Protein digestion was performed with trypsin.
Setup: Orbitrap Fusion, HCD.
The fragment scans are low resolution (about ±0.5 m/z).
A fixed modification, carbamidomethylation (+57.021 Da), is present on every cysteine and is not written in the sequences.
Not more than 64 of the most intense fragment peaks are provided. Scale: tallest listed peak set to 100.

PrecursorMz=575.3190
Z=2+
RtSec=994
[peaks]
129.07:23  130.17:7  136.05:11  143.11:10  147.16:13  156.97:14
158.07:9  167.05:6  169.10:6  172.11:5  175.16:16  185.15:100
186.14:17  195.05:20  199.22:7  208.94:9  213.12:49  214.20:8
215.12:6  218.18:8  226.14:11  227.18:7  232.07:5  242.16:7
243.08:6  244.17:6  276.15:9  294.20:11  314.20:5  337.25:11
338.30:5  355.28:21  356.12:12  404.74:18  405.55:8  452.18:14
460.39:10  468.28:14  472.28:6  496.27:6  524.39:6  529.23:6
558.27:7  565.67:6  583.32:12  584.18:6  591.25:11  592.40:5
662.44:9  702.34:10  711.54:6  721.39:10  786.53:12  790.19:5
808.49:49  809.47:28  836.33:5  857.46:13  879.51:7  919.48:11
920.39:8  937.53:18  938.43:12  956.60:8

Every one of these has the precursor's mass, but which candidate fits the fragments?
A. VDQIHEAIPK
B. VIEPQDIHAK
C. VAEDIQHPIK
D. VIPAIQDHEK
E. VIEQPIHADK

(B)
The matched b and y ions number 5 for A, 11 for B, 1 for C, 4 for D and 6 for E.

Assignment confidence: 0.99
Ion assignments: 147.16 y1; 218.18 y2; 355.28 y3; 468.28 y4; 583.32 y5; 711.54 y6; 808.49 y7; 404.74 y7 2+; 937.53 y8; 213.12 b2; 129.07 y1-H2O; 337.25 y3-H2O; 919.48 y8-H2O; 185.15 a2; 314.20 a3; 584.18 y5 isotope; 809.47 y7 isotope; 938.43 y8 isotope